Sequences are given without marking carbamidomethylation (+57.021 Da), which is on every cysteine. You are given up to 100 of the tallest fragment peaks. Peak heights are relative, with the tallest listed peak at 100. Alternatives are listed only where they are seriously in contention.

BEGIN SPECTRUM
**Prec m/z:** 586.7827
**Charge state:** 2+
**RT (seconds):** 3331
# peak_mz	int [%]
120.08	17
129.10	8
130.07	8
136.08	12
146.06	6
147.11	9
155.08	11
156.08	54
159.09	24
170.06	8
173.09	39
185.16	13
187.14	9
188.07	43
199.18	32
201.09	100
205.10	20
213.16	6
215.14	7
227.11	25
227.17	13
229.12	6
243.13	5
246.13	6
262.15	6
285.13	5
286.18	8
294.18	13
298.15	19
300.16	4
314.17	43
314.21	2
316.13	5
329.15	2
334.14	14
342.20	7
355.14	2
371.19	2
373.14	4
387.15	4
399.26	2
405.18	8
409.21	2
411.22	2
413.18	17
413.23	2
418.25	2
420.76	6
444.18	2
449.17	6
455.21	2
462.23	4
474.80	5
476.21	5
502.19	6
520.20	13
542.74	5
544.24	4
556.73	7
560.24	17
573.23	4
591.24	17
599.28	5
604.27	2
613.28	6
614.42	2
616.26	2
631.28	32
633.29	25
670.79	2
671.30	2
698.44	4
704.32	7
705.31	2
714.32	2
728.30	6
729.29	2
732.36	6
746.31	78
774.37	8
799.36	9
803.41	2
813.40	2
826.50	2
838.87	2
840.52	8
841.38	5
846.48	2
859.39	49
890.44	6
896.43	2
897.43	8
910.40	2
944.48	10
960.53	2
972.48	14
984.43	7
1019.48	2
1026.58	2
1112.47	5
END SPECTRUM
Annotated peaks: 156.08 [y1 +H], 227.11 [y2 +A], 298.15 [y3 +A], 413.18 [y4 +D], 560.24 [y5 +F], 631.28 [y6 +A], 746.31 [y7 +D], 859.39 [y8 +I], 972.48 [y9 +I], 201.09 [b2 +AE], 314.17 [b3 +I], 728.30 [y7-H2O], 841.38 [y8-H2O], 173.09 [a2], 286.18 [a3], 199.18 [int(II-CO)], 215.14 [int(EI-CO)], 227.17 [int(II)], 229.12 [int(ID)], 243.13 [int(EI)], 300.16 [int(IDA)], 334.14 [int(DAF)], 342.20 [int(IID)], 405.18 [int(AFDA)], 449.17 [int(DAFD)], 120.08 [Imm-F]
Proposed sequence: AEIIDAFDAAH (98%)
Chemical formula: C52H77N13O18; Theoretical neutral mass: 1171.5510 Da; Precursor error: -0.1 ppm; Bond coverage: 9 of 10; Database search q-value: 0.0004; Precursor neutral mass: 1171.551 Da

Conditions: The digest was prepared with trypsin. Recorded with HCD fragmentation (instrument: Q Exactive).